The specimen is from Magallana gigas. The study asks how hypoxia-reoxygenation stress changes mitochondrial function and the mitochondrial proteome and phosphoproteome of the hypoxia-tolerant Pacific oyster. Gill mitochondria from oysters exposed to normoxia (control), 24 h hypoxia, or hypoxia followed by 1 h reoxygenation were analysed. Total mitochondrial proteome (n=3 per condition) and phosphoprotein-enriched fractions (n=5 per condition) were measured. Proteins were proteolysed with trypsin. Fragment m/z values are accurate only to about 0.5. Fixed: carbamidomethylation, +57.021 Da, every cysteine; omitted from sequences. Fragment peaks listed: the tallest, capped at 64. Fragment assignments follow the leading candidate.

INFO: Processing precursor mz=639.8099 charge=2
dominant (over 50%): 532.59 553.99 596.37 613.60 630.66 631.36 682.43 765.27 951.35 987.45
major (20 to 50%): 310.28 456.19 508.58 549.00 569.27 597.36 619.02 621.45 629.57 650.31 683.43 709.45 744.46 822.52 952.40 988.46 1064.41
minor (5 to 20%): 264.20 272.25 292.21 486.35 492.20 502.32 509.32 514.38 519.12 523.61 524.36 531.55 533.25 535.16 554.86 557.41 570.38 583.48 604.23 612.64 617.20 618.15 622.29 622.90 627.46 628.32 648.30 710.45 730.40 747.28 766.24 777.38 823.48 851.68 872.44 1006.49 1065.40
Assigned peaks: y4 = 492.20, y6 +TG = 650.31, y7 +D = 765.27, y8 +W = 951.35, y9 +L = 1064.41, y9++ = 532.59, b4 = 514.38, b6 +DT = 730.40, y7-H2O = 747.28, a4 = 486.35, parent-H2O++ = 630.66, y7 isotope = 766.24, y8 isotope = 952.40, y9 isotope = 1065.40
Peptide: LTLWDTGGMER, probability 99%
Modified residues: none; Theoretical neutral mass: 1277.6074 Da; Matched intensity: 29%; Backbone bonds with an ion: 6 of 10; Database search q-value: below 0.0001; Neutral mass: 1277.605 Da; Residues the ladder does not order: L1-T2, G8-R11